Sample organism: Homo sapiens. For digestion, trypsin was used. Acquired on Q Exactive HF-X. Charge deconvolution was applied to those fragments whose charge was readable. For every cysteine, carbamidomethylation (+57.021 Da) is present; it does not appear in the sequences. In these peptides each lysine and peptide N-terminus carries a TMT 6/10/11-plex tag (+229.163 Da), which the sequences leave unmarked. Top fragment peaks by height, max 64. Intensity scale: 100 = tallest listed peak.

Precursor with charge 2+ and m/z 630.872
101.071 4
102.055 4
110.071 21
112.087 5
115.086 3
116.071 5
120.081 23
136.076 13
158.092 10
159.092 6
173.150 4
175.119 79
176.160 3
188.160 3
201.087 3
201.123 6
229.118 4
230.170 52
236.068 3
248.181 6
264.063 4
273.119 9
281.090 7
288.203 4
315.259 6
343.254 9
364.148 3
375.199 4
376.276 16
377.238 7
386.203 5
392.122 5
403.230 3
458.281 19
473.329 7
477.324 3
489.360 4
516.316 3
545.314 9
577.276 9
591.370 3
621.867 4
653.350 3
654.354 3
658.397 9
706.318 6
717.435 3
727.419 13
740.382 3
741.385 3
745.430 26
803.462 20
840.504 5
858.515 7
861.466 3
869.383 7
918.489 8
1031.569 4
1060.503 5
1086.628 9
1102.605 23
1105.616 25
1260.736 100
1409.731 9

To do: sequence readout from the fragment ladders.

The precursor's neutral mass is 1259.729 Da, given m/z 630.872 and charge 2+.

Starting from water plus a proton (19.018), the y series reads from the C-terminus:
y1 175.119: +156.101 = R
y3 403.230: +228.111 = a gap consistent with D + L/I, or E + V, or M + P
y4 516.316: +113.086 = L/I
y? 803.462: +287.146 = a gap consistent with M + R, or T + W
y? 918.489: +115.027 = D
The last y ion falls 342.25 short of MH+, which corresponds to L/I with the terminal +229.16

b ladder, starting at 1.007 for a proton, read from the N-terminus:
b1 343.254: +342.247 = L/I with the terminal +229.16
b2 458.281: +115.027 = D
b3 545.314: +87.033 = S
b4 658.397: +113.083 = L/I
b5 745.430: +87.033 = S
b6 858.515: +113.085 = L/I
b8 1086.628: +228.113 = a gap consistent with D + L/I, or E + V, or M + P
From the last b ion to the whole peptide (MH+, less water): 156.10 = R

Putting the steps together: LDSLSL<228.113>R. This is not a full sequence. Leu and Ile weigh the same, so both are written L.

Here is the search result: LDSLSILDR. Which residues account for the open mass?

LD accounts for the 228.113 gap (calc. 228.111).
The whole peptide comes to 1259.729 Da, against 1259.729 measured.

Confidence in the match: 99%
Fragment ions:
ion	m/z
y1	175.119
y3	403.230
y4	516.316
y7	803.462
y8	918.489
b1	343.254
b2	458.281
b3	545.314
b4	658.397
b5	745.430
b6	858.515
b8	1086.628
y1-NH3	158.092
y2-NH3	273.119
y3-NH3	386.203
b5-H2O	727.419
b6-H2O	840.504
a1	315.259
a5	717.435
prec-H2O(2+)	621.867
prec	1260.736
immonium R-NH3	112.087
intact tag	230.170